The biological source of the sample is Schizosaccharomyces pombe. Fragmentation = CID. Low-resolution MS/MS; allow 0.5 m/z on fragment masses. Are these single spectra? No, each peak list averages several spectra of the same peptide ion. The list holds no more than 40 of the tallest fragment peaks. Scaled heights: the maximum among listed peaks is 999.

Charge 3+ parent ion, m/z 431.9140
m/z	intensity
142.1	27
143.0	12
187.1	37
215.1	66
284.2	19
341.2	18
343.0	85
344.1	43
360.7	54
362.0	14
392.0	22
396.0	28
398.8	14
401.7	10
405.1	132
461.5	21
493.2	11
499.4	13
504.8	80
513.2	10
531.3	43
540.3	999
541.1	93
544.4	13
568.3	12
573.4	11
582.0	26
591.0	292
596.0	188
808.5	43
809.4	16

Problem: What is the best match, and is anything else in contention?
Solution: ITASIPHATQVR 99%

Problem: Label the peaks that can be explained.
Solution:
b2+: 215.1
y7++: 405.1
y8++: 461.5
y9++: 504.8
y10-H2O++: 531.3
y10++: 540.3
y11-H2O++: 582.0
y11++: 591.0
y7+: 808.5
y7+ M+1: 809.4

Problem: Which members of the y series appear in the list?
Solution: y7, y8, y9, y10 and y11.

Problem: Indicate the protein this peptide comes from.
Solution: Multisite-specific tRNA:(cytosine-C(5))-methyltransferase trm4a (trm4a, Q9HGQ2), residues 63 to 74.

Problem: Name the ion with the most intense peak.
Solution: m/z 540.3 is y10++: the last 10 residues (ASIPHATQVR), charge 2+.